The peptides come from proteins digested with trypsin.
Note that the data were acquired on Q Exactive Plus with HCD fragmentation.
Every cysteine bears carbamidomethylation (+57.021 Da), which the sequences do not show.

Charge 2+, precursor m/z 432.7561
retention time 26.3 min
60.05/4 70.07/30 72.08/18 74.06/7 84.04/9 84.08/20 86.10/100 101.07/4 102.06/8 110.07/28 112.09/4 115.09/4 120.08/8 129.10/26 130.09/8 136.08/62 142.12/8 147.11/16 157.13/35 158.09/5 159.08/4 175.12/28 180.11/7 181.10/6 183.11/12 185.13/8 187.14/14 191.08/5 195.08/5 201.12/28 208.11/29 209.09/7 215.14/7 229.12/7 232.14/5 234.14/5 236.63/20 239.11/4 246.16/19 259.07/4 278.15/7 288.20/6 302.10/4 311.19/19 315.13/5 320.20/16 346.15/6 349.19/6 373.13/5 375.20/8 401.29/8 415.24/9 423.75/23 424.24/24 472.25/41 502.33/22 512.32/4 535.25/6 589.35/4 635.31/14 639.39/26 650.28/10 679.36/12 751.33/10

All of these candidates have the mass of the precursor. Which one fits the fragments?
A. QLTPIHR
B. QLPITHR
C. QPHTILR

Option C. The counts of b and y ions that match are 1 for A, 1 for B and 6 for C.

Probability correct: 99%
What each peak is: y1 (175.12) | y2 (288.20) | y3 (401.29) | y4 (502.33) | y5 (639.39) | y5++ (320.20) | y1-NH3 (158.09) | y5-H2O++ (311.19) | b2-H2O (208.11) | b2-NH3 (209.09) | b3-NH3 (346.15) | a1 (101.07) | prec-H2O++ (423.75) | prec-NH3++ (424.24) | internal HT (239.11) | imm. P (70.07) | imm. T (74.06) | imm. Q-NH3 (84.04) | imm. L/I (86.10) | imm. H (110.07) | imm. R-NH3 (112.09)
Likely also present: LTDADAMK, 2+, precursor 432.71. Ions: y1 (147.11) | b2 (215.14) | y2 (278.15) | y3 (349.19) | y5 (535.25) | y6 (650.28) | y7 (751.33)